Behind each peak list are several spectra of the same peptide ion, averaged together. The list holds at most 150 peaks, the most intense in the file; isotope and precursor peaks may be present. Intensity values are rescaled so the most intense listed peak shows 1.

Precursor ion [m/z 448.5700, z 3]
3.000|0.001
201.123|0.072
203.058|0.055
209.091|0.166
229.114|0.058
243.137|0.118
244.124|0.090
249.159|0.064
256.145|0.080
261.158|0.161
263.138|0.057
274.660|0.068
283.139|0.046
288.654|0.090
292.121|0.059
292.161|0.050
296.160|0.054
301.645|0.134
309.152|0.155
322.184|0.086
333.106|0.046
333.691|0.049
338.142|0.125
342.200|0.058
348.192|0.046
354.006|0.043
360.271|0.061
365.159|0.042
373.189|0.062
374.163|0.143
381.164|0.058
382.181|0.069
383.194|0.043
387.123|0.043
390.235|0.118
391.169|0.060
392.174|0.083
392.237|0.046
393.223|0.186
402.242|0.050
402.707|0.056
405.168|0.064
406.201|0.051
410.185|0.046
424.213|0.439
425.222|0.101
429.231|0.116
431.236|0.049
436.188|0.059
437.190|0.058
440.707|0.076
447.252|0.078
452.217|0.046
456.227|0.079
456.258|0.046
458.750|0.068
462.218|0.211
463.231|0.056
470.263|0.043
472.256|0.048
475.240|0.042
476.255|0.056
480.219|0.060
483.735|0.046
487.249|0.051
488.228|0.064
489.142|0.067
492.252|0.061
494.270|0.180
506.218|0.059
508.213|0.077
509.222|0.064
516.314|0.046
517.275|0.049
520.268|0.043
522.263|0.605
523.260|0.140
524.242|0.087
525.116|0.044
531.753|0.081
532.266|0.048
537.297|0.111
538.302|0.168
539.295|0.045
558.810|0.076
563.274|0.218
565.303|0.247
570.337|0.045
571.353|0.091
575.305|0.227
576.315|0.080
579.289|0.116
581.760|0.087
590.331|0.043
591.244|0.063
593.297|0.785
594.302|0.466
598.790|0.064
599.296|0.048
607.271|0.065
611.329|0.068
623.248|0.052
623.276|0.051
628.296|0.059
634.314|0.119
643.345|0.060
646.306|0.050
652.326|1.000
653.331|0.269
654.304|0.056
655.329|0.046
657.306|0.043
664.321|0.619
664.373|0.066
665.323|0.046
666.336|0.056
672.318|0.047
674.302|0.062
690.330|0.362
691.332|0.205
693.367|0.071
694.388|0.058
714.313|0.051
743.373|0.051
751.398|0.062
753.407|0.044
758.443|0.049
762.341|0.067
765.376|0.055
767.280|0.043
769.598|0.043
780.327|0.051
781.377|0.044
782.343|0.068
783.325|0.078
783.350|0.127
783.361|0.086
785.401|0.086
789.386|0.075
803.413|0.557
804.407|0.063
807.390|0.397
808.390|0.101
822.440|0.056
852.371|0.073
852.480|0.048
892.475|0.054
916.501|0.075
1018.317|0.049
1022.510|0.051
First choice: LAHAEAVDLYNK
Chance of being right: 99%
Alternatives: none
Elemental formula: C60H94N16O19 | Share of listed intensity explained: 41% | Order not fixed by the main ion series: L1-H3, N11-K12
Fragment annotation: y5 (652.326) | b6 (593.297) | b5 (522.263) | b6 M+1 (594.302) | y3 (424.213) | b8 (807.390) | y5 M+1 (653.331) | a6 (565.303) | b6-H2O (575.305) | b4 (393.223) | a5 (494.270) | y2 (261.158) | b5 M+1 (523.260) | internal HAE (338.142) | y5-H2O (634.314) | y4 (537.297) | y3 M+1 (425.222) | b8 M+1 (808.390) | y2-NH3 (244.124) | b3 (322.184) | internal DLY (392.174) | b6-H2O M+1 (576.315) | b8-H2O (789.386) | y6 (751.398) | internal DLYN (506.218) | y7-H2O 2+ (402.707) | y8 2+ (476.255) | y7 (822.440) | y3-H2O (406.201) | y9 (1022.510) | y4-NH3 (520.268)

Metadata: Organism: Zea mays. Fragmented using CID.